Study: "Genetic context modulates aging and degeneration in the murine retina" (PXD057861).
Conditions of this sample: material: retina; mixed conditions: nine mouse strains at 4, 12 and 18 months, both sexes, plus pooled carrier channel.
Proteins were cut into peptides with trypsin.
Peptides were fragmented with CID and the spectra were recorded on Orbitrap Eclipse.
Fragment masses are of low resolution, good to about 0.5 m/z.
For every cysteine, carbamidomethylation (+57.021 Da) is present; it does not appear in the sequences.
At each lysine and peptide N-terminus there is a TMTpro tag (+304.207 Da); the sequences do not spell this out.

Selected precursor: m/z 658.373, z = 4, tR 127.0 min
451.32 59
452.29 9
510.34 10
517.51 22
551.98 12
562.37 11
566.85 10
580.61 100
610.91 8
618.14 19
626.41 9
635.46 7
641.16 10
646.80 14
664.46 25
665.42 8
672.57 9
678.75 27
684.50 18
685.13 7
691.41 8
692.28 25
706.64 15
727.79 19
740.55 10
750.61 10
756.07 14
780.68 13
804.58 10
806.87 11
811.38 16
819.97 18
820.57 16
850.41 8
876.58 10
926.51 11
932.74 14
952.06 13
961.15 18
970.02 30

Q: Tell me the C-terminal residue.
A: K, that is, lysine.

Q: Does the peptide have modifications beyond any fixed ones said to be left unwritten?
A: No modifications to list.

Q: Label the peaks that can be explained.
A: 451.32 [y1], 580.61 [y2], 750.61 [y4], 692.28 [y9++], 756.07 [y10++], 806.87 [y11++], 850.41 [y12++], 517.51 [b2], 664.46 [b3], 932.74 [b6], 706.64 [b10++], 819.97 [b12++], 876.58 [b13++], 452.29 [y1 M+1], 665.42 [b3 M+1]

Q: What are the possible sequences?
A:
- VLFPGNSTQYNILEGLEK - 0.99

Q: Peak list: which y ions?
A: y1, y2, y4, y9, y10, y11 and y12.

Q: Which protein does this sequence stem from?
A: Microtubule-associated protein 1B (Map1b, P14873), residues 487 to 504.